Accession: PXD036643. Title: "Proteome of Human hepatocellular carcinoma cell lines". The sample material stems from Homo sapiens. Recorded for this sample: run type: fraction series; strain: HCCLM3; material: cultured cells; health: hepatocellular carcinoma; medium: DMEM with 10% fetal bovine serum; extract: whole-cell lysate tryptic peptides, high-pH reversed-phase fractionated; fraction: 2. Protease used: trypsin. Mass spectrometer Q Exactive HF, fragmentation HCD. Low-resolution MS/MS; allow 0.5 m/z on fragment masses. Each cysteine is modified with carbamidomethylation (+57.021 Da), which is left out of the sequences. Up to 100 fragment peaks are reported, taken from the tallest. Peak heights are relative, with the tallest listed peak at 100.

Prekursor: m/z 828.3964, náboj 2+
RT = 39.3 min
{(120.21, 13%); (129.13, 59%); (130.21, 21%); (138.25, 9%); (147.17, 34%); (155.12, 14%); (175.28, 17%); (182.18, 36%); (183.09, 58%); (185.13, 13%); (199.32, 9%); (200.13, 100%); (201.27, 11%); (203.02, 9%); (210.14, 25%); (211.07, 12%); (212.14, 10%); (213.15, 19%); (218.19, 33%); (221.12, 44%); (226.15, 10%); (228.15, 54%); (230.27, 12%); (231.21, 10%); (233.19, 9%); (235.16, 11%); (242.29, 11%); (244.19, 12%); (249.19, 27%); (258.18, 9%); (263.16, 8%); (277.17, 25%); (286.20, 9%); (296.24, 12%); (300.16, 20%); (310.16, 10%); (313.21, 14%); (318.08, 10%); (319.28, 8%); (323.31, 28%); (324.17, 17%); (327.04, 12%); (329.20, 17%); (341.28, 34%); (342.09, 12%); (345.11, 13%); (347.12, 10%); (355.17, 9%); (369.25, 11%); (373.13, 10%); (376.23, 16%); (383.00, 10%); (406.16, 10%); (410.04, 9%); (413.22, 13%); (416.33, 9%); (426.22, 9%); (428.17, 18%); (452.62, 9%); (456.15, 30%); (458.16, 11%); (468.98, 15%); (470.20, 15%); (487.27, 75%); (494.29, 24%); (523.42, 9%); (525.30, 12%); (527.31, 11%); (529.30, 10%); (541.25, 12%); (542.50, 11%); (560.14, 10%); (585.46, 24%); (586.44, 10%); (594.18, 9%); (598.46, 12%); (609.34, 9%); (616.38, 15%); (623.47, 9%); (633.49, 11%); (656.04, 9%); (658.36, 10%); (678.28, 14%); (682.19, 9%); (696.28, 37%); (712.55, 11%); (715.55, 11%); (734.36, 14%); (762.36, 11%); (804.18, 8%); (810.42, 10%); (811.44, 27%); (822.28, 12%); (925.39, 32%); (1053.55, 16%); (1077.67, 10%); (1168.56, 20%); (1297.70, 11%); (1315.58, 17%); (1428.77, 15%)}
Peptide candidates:
* QVIFDKNDSDFEAK, very high
Cleavages seen: 12 of 13 | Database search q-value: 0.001 | Source protein: Ubiquitin-associated protein 2 (UBAP2, Q5T6F2) | Measured neutral mass: 1654.778 Da | Cleavage: one end was not made by the enzyme | Order taken from the database: Q1-V2
Assigned peaks: 120.21 [immonium F], 129.13 [y1-H2O+], 147.17 [y1+], 200.13 [a2+], 210.14 [b2-H2O+], 218.19 [y2+], 228.15 [b2+], 313.21 [a3+], 323.31 [b3-H2O+], 329.20 [y3-H2O+], 341.28 [b3+], 347.12 [y3+], 494.29 [y4+], 527.31 [y9++], 609.34 [y5+], 658.36 [y11++], 696.28 [y6+], 811.44 [y7+], 925.39 [y8+], 1053.55 [y9+], 1168.56 [y10+], 1315.58 [y11+], 1428.77 [y12+]